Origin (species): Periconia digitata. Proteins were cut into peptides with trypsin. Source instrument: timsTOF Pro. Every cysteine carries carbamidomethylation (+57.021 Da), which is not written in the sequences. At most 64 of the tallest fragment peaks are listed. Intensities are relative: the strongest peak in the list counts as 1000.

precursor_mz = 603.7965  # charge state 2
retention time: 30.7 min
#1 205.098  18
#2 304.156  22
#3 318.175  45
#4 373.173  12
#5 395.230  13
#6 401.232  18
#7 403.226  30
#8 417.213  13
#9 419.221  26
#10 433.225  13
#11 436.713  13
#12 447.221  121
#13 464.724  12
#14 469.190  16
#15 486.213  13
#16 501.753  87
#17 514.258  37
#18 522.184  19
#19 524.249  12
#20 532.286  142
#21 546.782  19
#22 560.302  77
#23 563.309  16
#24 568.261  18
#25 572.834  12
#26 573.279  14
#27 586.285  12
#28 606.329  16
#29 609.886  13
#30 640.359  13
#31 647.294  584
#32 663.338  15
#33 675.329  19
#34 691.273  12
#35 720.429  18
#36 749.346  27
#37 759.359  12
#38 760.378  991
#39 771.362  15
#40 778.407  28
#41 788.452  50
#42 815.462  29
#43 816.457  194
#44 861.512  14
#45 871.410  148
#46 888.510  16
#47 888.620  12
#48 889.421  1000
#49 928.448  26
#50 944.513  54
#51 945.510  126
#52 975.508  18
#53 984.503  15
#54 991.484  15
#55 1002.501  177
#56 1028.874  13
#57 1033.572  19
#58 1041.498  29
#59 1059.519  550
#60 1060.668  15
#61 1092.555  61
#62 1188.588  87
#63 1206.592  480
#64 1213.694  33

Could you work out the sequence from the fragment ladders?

Since the precursor at m/z 603.7965 has charge 2+, its neutral mass is 1205.578 Da.

With water plus a proton (19.018) as the starting point, the y ladder from the C-terminus reads:
y2 304.156: +285.138 = a gap that fits E + R, or V + W (order open)
y3 403.226: +99.070 = V
y5 647.294: +244.068 = a gap that fits D + E (order open)
y6 760.378: +113.084 = L/I
y7 889.421: +129.043 = E
y8 1002.501: +113.080 = L/I
y9 1059.519: +57.018 = G
From the final y ion to the full peptide (MH+): 147.07 = F

Reading the b ions from the N-terminus, with a proton (1.007) as the start:
b2 205.098: +204.091 = a gap that fits F + G (order open)
b3 318.175: +113.077 = L/I
b4 447.221: +129.046 = E
b5 560.302: +113.081 = L/I
b6 675.329: +115.027 = D

b 675.329 plus y 403.226 differs from the neutral mass plus two protons by 129.04 = E

Reading, N- to C-terminus: FGLELDEV{285.138} (unresolved stretches are given as masses). Each L may be isoleucine.

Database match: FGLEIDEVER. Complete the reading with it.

285.138 Da is ER, whose residues add up to 285.144.
Peptide mass: 1205.593 Da (calculated).

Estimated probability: 0.99
Assignments: 205.098 -> b2 | 304.156 -> y2 | 318.175 -> b3 | 403.226 -> y3 | 447.221 -> b4 | 501.753 -> y8^2 | 514.258 -> y4-18 | 560.302 -> b5 | 647.294 -> y5 | 675.329 -> b6 | 760.378 -> y6 | 871.410 -> y7-18 | 889.421 -> y7 | 984.503 -> y8-18 | 1002.501 -> y8 | 1041.498 -> y9-18 | 1059.519 -> y9 | 1206.592 -> precursor